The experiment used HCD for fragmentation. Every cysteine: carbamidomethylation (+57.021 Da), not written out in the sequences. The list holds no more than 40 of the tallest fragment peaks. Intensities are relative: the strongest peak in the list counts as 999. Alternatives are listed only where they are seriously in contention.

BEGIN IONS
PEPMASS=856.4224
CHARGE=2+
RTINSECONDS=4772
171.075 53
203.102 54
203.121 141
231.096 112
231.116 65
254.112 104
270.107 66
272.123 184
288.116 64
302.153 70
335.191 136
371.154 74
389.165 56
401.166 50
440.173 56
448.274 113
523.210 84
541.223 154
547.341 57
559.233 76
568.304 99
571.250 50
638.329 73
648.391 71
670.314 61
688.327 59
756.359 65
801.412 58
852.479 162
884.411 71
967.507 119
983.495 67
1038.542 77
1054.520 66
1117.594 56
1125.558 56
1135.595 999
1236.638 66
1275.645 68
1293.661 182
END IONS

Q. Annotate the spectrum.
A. 171.075 b2-H2O | 203.102 internal-TT | 231.096 internal-TE | 270.107 internal-TEG-H2O | 272.123 b3-H2O | 288.116 internal-TEG | 335.191 y3 | 389.165 internal-TTEG | 401.166 b4-H2O | 448.274 y4 | 547.341 y5 | 559.233 b6-H2O | 568.304 y11++ | 638.329 y13-H2O++ | 648.391 y6 | 852.479 y8 | 967.507 y9 | 1038.542 y10 | 1117.594 y11-H2O | 1135.595 y11 | 1236.638 y12 | 1275.645 y13-H2O | 1293.661 y13

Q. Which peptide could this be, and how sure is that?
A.
#1 STTEGTPADGFTVLSTK (99%)

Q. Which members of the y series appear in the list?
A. y3, y4, y5, y6, y8, y9, y10, y11, y12 and y13.

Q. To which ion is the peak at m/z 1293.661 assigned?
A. The ion at m/z 1293.661 is y13, corresponding to the last 13 residues (GTPADGFTVLSTK), charge 1+.